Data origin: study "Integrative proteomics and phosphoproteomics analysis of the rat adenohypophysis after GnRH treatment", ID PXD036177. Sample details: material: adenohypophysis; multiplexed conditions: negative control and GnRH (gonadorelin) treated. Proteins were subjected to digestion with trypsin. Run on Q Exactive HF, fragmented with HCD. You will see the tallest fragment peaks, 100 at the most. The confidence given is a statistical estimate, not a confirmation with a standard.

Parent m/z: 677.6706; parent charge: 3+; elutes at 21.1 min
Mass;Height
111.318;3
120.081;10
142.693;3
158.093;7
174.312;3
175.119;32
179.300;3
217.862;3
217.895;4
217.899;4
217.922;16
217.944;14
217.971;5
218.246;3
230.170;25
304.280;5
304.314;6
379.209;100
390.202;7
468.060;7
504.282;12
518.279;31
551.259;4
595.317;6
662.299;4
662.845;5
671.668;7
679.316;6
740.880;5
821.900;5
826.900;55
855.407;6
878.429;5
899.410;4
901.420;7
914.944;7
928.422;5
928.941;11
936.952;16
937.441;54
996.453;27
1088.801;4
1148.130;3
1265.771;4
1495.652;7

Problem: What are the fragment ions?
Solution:
mz,ion
175.119,y1
379.209,y3
551.259,y5
679.316,y6
899.410,y8
996.453,y9
390.202,b1
518.279,b4(2+)
595.317,b6(2+)
740.880,b8(2+)
826.900,b10(2+)
855.407,b11(2+)
928.941,b12(2+)
158.093,y1-NH3
671.668,precursor-H2O(3+)
120.081,immonium F
230.170,cleaved tag

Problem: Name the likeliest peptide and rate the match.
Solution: (tmt)-C(cam)QC(cam)K(tmt)PGYQGDGFR
P(correct): 0.99

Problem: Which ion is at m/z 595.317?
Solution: Identity of m/z 595.317: b6(2+) - the first 6 residues (CQCKPG), charge 2+.

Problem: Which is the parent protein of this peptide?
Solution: Nidogen 1 (Nid1, F1LM84), residues 825 to 837.